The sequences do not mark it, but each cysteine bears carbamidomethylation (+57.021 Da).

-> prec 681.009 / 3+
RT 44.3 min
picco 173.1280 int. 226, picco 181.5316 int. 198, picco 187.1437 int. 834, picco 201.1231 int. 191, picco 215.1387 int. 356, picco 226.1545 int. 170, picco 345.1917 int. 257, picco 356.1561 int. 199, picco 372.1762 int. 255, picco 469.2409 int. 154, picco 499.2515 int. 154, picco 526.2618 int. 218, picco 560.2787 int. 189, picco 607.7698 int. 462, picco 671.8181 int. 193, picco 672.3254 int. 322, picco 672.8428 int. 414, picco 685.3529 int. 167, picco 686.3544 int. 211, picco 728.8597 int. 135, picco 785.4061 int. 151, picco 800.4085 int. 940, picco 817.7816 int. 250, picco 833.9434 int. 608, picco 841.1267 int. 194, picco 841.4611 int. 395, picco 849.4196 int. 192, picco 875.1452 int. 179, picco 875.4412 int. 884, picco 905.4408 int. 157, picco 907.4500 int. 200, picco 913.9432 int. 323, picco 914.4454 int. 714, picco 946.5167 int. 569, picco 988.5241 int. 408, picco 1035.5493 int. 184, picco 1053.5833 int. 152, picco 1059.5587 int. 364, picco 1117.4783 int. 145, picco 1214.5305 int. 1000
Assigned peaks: y9 = 1117.4783, y10 = 1214.5305, y10++ = 607.7698, y11++ = 671.8181, y14++ = 849.4196, y15++ = 913.9432, b2 = 215.1387, a2 = 187.1437, int. LEE = 372.1762
Peptide: TLEELLKPPEDEAEHYK, probable, 90%
Mods: none; Monoisotopic mass: 2040.0052 Da; Share of listed intensity explained: 28%; Cleavages seen: 5 of 16; Protein: Transcriptional adapter 3 (TADA3, O75528); Precursor neutral mass: 2040.005 Da

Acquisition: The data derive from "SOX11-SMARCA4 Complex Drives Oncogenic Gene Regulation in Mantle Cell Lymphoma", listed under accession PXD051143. Biological source: Homo sapiens. Conditions of this sample: strain: JVM2; material: nuclear protein extract; genotype: BioID2-SOX11 fusion; treatment: doxycycline 0.1 ug/mL and biotin 50 uM; time: 24 h; extract: streptavidin pull-down of biotinylated proteins. Digest: trypsin. Peptides were fragmented with HCD and the spectra were recorded on Orbitrap Fusion Lumos.